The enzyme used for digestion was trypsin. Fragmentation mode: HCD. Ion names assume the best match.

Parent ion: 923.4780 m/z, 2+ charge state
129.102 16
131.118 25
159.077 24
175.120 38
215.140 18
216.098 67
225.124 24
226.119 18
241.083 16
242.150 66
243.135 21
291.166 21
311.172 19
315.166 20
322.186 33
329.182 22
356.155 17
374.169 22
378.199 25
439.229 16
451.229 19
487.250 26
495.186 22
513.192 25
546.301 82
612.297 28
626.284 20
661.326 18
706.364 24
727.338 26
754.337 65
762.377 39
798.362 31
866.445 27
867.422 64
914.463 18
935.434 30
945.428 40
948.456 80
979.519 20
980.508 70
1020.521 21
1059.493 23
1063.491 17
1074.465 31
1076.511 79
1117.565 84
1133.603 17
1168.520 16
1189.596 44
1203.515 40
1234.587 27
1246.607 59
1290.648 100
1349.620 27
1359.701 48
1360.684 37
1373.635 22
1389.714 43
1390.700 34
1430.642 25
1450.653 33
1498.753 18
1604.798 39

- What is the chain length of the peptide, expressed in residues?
  The peptide is 16 residues long.

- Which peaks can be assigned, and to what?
  159.077 [b2]; 175.120 [y1]; 322.186 [y2]; 356.155 [b4-H2O]; 374.169 [b4]; 451.229 [y3]; 487.250 [b5]; 754.337 [y6]; 866.445 [b8]; 867.422 [y7]; 914.463 [p-H2O++]; 979.519 [b9]; 980.508 [y8]; 1117.565 [y9]; 1246.607 [y10]; 1359.701 [y11]

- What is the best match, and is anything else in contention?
  ASSQLLEHLISSEEFR
ID confidence: 90%
Likely co-fragmented peptide: LQSQVTLQWTDGNTVR, 2+, precursor 923.48. Ions: 242.150 [b2]; 329.182 [b3]; 546.301 [y5]; 661.326 [y6]; 762.377 [y7]; 948.456 [y8]; 1076.511 [y9]; 1189.596 [y10]; 1290.648 [y11]; 1389.714 [y12]; 1604.798 [y14]